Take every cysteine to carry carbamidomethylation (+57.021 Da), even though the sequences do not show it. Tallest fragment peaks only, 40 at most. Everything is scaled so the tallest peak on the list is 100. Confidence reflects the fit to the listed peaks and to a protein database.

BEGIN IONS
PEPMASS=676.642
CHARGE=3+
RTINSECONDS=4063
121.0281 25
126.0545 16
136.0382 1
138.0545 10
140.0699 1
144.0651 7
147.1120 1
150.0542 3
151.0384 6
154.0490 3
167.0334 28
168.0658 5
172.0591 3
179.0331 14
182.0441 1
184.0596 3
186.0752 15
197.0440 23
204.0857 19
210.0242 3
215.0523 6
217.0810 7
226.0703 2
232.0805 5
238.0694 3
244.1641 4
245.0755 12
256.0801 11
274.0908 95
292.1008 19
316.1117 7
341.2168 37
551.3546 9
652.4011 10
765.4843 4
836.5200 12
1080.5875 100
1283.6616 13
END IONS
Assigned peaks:
147.11 → y1 +K
244.16 → y2 +P
341.22 → y3 +P
551.35 → y5 +PL
652.40 → y6 +T
765.48 → y7 +I
836.52 → y8 +A
245.08 → b2 +DE
316.11 → b3 +A
217.08 → a2
138.05 → oxonium HexNAc fragment
144.07 → oxonium HexNAc fragment
168.07 → oxonium HexNAc-2H2O
186.08 → oxonium HexNAc-H2O
204.09 → oxonium HexNAc
274.09 → oxonium NeuAc-H2O
292.10 → oxonium NeuAc
1080.59 → Y0
1283.66 → Y1
Leading candidate: DEAIT(O-HexNAc1Hex1NeuAc2)PLPPK (confidence 0.90)
Modifications: O-linked sugar of composition HexNAc1Hex1NeuAc2 on T5; Theoretical neutral mass: 2026.9093 Da; Organism: Homo sapiens; Neutral mass: 2026.904 Da

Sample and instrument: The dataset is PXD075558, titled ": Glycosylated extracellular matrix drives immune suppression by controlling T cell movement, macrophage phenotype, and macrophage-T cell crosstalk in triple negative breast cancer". The sample was taken from Homo sapiens. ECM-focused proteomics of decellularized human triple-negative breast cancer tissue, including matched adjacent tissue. The peptides result from digestion with trypsin. Spectrometer: Q Exactive.